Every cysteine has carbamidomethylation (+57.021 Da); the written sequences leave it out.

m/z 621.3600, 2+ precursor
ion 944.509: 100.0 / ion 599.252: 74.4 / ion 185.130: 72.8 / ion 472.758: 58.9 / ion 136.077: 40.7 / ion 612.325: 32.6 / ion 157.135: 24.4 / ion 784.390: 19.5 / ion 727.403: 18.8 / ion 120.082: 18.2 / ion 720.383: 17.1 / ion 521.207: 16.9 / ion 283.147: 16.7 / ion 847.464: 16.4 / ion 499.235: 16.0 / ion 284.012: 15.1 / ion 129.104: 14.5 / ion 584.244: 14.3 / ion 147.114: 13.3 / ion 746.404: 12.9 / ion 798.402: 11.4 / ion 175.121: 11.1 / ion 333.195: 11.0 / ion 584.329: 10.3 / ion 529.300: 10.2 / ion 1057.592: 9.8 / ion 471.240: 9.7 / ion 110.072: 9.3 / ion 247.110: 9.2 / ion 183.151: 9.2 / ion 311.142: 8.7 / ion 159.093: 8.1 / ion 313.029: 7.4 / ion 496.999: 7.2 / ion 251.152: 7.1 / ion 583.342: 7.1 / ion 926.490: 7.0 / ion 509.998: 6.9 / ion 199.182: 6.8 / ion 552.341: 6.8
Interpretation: LALPTYHLWK
Match probability: 99%
PTMs: none
Precursor error: +6.9 ppm
Share of listed intensity explained: 55%
Protein match: Mucosal addressin cell adhesion molecule 1 (MADCAM1, Q13477)
Fragment matches: 110.07 imm. H; 129.10 y1-H2O; 136.08 imm. Y; 147.11 y1; 157.14 a2; 159.09 imm. W; 185.13 b2; 251.15 int HL; 333.20 y2; 472.76 y7++; 499.24 int PTYH; 529.30 y8++; 583.34 y4; 746.40 y5; 798.40 int PTYHLW; 926.49 y7-H2O; 944.51 y7; 1057.59 y8

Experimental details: The analysed material came from Homo sapiens. The technique used to fragment the peptides was HCD.